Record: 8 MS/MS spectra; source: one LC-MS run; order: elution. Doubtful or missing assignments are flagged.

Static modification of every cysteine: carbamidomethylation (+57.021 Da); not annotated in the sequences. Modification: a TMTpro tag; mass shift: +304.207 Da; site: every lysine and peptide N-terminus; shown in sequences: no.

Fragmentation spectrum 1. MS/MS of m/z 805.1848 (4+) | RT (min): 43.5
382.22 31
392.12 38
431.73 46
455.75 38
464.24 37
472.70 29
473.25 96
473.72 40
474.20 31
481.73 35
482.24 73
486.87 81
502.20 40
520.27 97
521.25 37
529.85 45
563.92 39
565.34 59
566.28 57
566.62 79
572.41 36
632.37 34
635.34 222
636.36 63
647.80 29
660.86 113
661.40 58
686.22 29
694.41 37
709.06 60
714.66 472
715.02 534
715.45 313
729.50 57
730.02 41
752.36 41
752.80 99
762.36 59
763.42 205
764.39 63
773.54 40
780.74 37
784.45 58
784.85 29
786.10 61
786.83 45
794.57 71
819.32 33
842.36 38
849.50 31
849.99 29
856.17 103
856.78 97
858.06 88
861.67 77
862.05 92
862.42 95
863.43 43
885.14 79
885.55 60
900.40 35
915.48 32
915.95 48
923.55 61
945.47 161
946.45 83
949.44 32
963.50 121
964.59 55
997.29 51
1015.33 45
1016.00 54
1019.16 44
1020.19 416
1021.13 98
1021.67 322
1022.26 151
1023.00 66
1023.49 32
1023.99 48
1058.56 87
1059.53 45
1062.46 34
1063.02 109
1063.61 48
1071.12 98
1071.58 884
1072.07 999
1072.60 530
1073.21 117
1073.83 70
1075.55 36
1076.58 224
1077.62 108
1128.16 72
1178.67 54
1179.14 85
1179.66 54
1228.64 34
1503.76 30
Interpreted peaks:
  565.34 y2
  694.41 y3
  660.86 y6++
  858.06 y9++
  915.48 y10++
  1023.00 y12++
  1071.58 y13++
  715.02 y13+++
  1128.16 y14++
  1178.67 y15++
  862.05 y17+++
  520.27 b2
  635.34 b3
  763.42 b4
  862.42 b5
  963.50 b6
  1076.58 b7
  1503.76 b11
  949.44 b14++
  945.47 b6-H2O
  1058.56 b7-H2O
  752.80 b11++ or y14+++
  1063.02 y13-NH3++ or y13-H2O++
  521.25 b2 iso1
  636.36 b3 iso1
  764.39 b4 iso1
  863.43 b5 iso1
  964.59 b6 iso1
  1077.62 b7 iso1
Rank 1: SQN(+0.98)QVTIPSQDQEHGHKENK (70%); or SQ(+0.98)NQVTIPSQDQEHGHKENK (20%)
The peaks do not settle the modification site.
Neutral mass: 3216.710 Da

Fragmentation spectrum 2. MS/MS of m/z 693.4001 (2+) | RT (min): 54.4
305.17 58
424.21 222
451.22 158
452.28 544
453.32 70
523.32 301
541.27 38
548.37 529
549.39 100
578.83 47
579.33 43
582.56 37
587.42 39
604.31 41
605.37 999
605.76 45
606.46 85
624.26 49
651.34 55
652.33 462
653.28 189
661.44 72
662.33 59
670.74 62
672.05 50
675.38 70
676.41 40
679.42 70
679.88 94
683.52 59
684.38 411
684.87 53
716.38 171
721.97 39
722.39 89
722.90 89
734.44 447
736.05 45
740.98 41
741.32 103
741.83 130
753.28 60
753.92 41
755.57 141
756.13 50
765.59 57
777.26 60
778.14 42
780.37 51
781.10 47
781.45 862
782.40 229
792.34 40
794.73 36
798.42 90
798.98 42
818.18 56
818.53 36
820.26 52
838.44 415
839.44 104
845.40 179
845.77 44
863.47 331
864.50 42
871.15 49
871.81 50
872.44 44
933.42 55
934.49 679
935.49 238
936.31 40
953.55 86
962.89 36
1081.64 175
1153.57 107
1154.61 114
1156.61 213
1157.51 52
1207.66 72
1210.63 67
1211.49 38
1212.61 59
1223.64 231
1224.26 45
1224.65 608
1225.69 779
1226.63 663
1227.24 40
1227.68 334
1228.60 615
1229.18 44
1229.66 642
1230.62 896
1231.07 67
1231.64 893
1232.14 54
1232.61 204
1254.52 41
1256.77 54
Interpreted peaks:
  451.22 y1
  548.37 y2
  605.37 y3
  734.44 y4
  863.47 y5
  934.49 y6
  452.28 b1
  523.32 b2
  652.33 b3
  781.45 b4
  838.44 b5
  935.49 b6
  587.42 y3-H2O
  716.38 y4-H2O
  845.40 y5-H2O
  424.21 a1
  684.38 parent-H2O++
  453.32 b1 iso1
  549.39 y2 iso1
  653.28 b3 iso1
  782.40 b4 iso1
  839.44 b5 iso1
  864.50 y5 iso1
  936.31 b6 iso1
Rank 1: FAEEGPK (99%)
Modified residues: only the fixed ones; Elemental formula: C51[13C]14H102N10[15N]4O18; Precursor error: +0.6 ppm; Share of listed intensity explained: 44%; Cleavages seen: 6 of 6; Neutral mass: 1384.786 Da

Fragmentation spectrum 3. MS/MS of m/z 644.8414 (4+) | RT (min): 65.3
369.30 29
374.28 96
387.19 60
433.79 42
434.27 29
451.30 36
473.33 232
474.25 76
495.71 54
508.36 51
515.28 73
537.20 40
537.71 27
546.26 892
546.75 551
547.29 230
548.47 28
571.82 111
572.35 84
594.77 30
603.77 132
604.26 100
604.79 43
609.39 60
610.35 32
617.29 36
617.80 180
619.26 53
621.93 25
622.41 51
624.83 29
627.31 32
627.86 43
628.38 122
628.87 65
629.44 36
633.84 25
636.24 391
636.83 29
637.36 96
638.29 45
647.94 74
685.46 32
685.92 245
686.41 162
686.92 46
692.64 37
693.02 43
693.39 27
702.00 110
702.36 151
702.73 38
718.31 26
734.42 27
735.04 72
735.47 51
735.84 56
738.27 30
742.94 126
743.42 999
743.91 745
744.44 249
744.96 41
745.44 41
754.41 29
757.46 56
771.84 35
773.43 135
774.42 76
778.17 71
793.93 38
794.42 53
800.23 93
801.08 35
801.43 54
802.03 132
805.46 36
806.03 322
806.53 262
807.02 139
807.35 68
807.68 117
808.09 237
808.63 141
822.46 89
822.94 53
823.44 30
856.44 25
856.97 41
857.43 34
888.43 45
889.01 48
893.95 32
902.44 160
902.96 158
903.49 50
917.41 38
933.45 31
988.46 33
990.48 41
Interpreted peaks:
  374.28 y4
  473.33 y5
  636.24 y6
  773.43 y7
  933.45 y8
  990.48 y9
  546.26 y10++
  603.77 y11++
  571.82 b4++
  628.38 b5++
  685.92 b6++
  743.42 b7++
  822.46 b9++
  902.44 b10++
  702.36 b12+++
  474.25 y5 iso1
Rank 1: KEYILN(+0.98)DTGCHYVGAAR (95%)
Modified residues: deamidation on N6; Elemental formula: C101[13C]14H180N26[15N]4O34S; Precursor error: +0.6 ppm; Share of listed intensity explained: 36%; Cleavages seen: 10 of 16; Neutral mass: 2575.336 Da

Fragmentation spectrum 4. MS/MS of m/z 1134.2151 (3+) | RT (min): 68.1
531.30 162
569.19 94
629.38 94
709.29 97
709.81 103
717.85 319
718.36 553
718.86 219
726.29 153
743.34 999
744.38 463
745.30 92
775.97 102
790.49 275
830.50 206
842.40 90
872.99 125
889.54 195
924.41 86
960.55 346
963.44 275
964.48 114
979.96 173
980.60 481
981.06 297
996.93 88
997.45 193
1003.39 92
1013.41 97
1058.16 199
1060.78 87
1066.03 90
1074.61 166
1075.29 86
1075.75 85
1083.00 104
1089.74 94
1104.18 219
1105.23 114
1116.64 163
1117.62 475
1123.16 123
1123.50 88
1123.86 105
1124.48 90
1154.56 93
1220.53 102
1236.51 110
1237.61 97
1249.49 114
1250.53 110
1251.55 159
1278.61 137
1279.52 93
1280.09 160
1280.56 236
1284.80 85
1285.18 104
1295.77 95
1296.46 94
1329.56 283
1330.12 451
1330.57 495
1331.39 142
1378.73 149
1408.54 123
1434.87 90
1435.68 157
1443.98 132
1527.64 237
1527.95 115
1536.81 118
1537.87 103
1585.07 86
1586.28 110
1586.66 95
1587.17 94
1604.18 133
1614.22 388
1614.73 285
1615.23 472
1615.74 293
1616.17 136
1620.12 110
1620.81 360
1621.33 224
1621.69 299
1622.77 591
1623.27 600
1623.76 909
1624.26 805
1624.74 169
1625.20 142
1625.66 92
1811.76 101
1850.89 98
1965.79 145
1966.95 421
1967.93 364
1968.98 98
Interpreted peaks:
  1003.39 y8
  1435.68 y9
  718.36 y9++
  775.97 y10++
  997.45 y14++
  1083.00 y16++
  963.44 b6
  1123.50 b7
  1236.51 b8
  1536.81 b11
  1850.89 b14
  1965.79 b15
  1280.09 b17++
  1434.87 b20++
  1614.22 b23++
  726.29 y6-H2O
  964.48 b6 iso1
  1237.61 b8 iso1
  1537.87 b11 iso1
Rank 1: SNLCALCIGNEQGEDKCVPNN(+0.98)NER (25%); or SNLCALCIGN(+0.98)EQGEDKCVPNNNER (20%); or SNLCALCIGNEQGEDKCVPN(+0.98)NNER (15%); or SNLCALCIGNEQGEDKCVPNNN(+0.98)ER (5%)
The peaks do not settle the modification site.
Neutral mass: 3399.623 Da

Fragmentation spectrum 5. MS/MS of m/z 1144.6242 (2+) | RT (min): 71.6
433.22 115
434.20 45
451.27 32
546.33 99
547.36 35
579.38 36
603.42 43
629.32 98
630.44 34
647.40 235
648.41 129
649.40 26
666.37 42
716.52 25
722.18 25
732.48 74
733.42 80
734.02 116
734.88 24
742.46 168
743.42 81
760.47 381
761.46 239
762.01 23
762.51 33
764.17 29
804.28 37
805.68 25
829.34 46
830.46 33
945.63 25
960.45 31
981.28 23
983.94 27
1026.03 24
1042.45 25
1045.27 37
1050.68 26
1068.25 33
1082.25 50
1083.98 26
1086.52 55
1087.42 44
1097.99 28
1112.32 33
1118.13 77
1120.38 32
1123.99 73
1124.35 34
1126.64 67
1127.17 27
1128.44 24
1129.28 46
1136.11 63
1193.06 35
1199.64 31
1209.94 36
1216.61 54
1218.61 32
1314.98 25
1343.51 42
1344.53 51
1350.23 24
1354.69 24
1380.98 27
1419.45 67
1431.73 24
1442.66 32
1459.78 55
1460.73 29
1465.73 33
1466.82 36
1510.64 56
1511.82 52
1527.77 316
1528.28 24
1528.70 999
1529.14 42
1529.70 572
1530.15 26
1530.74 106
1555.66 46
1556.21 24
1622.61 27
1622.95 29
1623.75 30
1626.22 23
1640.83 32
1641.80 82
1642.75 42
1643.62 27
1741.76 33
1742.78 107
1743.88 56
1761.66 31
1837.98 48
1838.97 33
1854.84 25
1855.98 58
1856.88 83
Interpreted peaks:
  451.27 y1
  579.38 y2
  666.37 y3
  1216.61 y7
  1528.70 y10
  1641.80 y11
  1742.78 y12
  1855.98 y13
  433.22 b1
  546.33 b2
  647.40 b3
  760.47 b4
  1459.78 b10
  1199.64 y7-NH3
  1510.64 y10-H2O
  629.32 b3-H2O
  742.46 b4-H2O
  1442.66 b10-NH3
  732.48 a4
  547.36 b2 iso1
  761.46 b4 iso1
  1460.73 b10 iso1
  1511.82 y10-H2O iso1
  1642.75 y11 iso1
  1743.88 y12 iso1
Rank 1: QITIPSQEQ(+0.98)EYSQK (75%); or QITIPSQ(+0.98)EQEYSQK (5%)
The peaks do not settle the modification site.
Neutral mass: 2287.234 Da

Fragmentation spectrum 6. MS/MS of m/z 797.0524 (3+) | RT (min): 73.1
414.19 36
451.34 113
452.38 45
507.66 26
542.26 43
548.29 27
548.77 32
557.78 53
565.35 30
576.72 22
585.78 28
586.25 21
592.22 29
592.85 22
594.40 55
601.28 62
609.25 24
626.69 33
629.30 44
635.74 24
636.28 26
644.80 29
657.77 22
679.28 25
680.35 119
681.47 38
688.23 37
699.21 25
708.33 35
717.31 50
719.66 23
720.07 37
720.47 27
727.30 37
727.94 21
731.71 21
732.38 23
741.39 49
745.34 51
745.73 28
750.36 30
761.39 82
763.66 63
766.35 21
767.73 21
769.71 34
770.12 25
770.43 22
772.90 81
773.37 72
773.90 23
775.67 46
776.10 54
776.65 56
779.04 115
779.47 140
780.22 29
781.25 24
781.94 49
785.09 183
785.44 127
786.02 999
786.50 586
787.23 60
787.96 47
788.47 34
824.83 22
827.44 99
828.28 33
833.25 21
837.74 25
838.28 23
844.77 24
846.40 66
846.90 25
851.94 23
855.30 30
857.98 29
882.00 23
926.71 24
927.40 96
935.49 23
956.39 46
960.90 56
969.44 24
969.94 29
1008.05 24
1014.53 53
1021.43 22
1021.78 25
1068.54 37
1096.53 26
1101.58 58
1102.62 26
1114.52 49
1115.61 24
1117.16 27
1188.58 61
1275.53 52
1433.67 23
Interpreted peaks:
  451.34 y1
  565.35 y2
  680.35 y3
  827.44 y4
  956.39 y5
  1114.52 y7
  601.28 y8++
  644.80 y9++
  824.83 y13++
  594.40 b3
  741.39 b4
  927.40 b6
  1014.53 b7
  1101.58 b8
  1188.58 b9
  1275.53 b10
  1433.67 b12
  1096.53 y7-H2O
  772.90 b13-H2O++
  681.47 y3 iso1
  828.28 y4 iso1
  1102.62 b8 iso1
  1115.61 y7 iso1
Rank 1: FAAFGESSSSGTEM(+15.99)N(+0.98)NK (85%); or FAAFGESSSSGTEM(+15.99)NN(+0.98)K (10%)
The peaks do not settle the modification site.
Modified residues: oxidation on M14 and deamidation on N15; Elemental formula: C89[13C]14H159N21[15N]4O37S; Precursor error: -2.0 ppm; Share of listed intensity explained: 22%; Cleavages seen: 12 of 16; Protein: Tubulin polymerization promoting protein family member 2 (TPPP2, F7GL65); Neutral mass: 2388.135 Da

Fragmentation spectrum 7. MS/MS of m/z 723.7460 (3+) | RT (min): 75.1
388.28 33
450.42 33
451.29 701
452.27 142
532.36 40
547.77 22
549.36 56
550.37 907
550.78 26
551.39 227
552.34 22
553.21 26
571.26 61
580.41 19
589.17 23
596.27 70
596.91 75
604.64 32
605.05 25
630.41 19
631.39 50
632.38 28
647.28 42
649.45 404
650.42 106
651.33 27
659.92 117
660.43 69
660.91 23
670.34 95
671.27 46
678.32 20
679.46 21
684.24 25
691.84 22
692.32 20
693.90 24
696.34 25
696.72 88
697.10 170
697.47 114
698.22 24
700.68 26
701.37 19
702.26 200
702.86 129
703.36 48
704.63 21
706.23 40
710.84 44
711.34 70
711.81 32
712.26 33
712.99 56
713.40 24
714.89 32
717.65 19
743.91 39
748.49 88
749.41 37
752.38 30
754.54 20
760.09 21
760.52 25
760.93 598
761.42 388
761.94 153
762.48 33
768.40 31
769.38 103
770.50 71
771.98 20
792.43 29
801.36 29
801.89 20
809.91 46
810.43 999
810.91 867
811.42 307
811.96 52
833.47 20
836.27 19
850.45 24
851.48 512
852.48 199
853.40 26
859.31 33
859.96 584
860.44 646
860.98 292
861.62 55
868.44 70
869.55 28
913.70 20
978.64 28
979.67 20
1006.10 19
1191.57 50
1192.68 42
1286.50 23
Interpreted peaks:
  451.29 y1
  550.37 y2
  649.45 y3
  748.49 y4
  978.64 y6
  659.92 y10++
  752.38 b5
  851.48 b6
  1191.57 b10
  760.93 b13++
  810.43 b14++
  860.44 b15++
  532.36 y2-H2O
  631.39 y3-H2O
  702.26 b12-H2O++
  452.27 y1 iso1
  650.42 y3 iso1
  749.41 y4 iso1
  852.48 b6 iso1
  979.67 y6 iso1
  1192.68 b10 iso1
Rank 1: TSDSGVPSGVTEVVVK (90%)
Modified residues: only the fixed ones; Elemental formula: C82[13C]14H163N19[15N]4O32; Precursor error: -1.1 ppm; Share of listed intensity explained: 51%; Cleavages seen: 7 of 15; Protein: Clusterin (CLU, A0A5F7ZJ02); Neutral mass: 2168.216 Da

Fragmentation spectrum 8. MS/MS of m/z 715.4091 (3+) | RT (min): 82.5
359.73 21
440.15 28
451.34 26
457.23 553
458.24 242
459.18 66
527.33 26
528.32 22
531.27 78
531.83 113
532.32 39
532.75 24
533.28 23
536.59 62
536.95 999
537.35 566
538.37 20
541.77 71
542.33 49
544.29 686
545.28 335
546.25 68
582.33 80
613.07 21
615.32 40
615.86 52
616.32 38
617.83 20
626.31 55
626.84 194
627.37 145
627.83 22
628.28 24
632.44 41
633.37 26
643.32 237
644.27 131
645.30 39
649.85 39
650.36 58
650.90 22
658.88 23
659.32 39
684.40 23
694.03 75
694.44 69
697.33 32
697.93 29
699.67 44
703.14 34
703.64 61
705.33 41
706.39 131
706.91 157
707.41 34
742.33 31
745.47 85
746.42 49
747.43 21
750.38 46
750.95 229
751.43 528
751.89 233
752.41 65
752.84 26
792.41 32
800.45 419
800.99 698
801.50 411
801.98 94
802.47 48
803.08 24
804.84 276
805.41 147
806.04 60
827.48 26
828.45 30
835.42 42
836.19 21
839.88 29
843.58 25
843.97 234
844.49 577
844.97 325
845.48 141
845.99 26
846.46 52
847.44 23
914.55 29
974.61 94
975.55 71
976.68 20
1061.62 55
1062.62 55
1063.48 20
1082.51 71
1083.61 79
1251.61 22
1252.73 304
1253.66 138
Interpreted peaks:
  457.23 y4
  544.29 y5
  643.32 y6
  827.48 y8
  914.55 y9
  1082.51 y11
  632.44 b3
  745.47 b4
  974.61 b6
  1061.62 b7
  751.43 b12++
  800.45 b13++
  843.97 b14++
  706.39 b11-H2O++
  545.28 y5 iso1
  644.27 y6 iso1
  746.42 b4 iso1
  975.55 b6 iso1
Rank 1: DIVLTQSPASLAVSPGQR as its M+1 isotope (98%)
Modified residues: only the fixed ones; Elemental formula: C87[13C]7H160N24[15N]2O30; Share of listed intensity explained: 31%; Cleavages seen: 9 of 17; Neutral mass: 2143.205 Da (M+1 peak)

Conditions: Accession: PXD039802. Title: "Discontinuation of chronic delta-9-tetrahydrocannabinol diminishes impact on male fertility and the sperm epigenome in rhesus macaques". Organism(s): Macaca mulatta. Conditions of this sample: run type: fraction series; material: seminal fluid; mixed conditions: pre-THC, moderate THC, heavy THC and post-discontinuation samples plus pooled reference. Digestion of the proteins employed trypsin. Instrument of acquisition: Orbitrap Fusion. Fragment tolerance: 0.5 m/z.